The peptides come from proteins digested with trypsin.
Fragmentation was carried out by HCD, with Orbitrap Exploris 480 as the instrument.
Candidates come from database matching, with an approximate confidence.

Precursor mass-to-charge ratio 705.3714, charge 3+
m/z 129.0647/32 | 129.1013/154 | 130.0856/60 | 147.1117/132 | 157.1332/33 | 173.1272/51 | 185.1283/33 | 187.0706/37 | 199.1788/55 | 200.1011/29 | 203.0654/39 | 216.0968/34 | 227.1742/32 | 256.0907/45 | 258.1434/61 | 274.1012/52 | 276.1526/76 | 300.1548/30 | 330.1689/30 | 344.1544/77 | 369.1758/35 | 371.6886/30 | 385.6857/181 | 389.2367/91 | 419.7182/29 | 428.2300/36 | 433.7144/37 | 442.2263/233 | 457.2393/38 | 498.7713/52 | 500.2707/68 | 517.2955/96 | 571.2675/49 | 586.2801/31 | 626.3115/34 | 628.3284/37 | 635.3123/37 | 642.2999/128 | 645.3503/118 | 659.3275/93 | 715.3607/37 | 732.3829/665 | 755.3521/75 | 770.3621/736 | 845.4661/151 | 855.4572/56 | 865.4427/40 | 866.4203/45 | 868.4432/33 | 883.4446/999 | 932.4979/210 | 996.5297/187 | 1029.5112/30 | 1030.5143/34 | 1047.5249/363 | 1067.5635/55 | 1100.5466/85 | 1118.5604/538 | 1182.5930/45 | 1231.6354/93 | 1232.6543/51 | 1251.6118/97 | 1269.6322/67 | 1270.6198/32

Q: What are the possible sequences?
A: KPETDAQLIADSISQQLEK
Certainty: very high

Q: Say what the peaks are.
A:
- y1, 147.1117
- y2, 276.1526
- y3, 389.2367
- y4, 517.2955
- y5, 645.3503
- y6, 732.3829
- y7, 845.4661
- y8, 932.4979
- y9, 1047.5249
- y10, 1118.5604
- y11, 1231.6354
- b5, 571.2675
- b6, 642.2999
- b7, 770.3621
- b7(2+), 385.6857
- b8, 883.4446
- b8(2+), 442.2263
- b9, 996.5297
- b9(2+), 498.7713
- b10, 1067.5635
- b11, 1182.5930
- b12, 1269.6322
- b12(2+), 635.3123
- y1-18, 129.1013
- y1-17, 130.0856
- y2-18, 258.1434
- y4-17, 500.2707
- y5-17, 628.3284
- y6-17, 715.3607
- y9-18, 1029.5112
- y10-18, 1100.5466
- b8-18, 865.4427
- b8-17, 866.4203
- b8-17(2+), 433.7144
- b12-18, 1251.6118
- b12-18(2+), 626.3115
- IA-28 internal, 157.1332
- IA internal, 185.1283
- DA internal, 187.0706
- LI-28 internal, 199.1788
- AQ internal, 200.1011
- DS internal, 203.0654
- SQ internal, 216.0968
- LI internal, 227.1742
- ADS-18 internal, 256.0907
- ADS internal, 274.1012
- IAD internal, 300.1548
- SQQ internal, 344.1544
- ISQQ internal, 457.2393
- y9-18 iso1, 1030.5143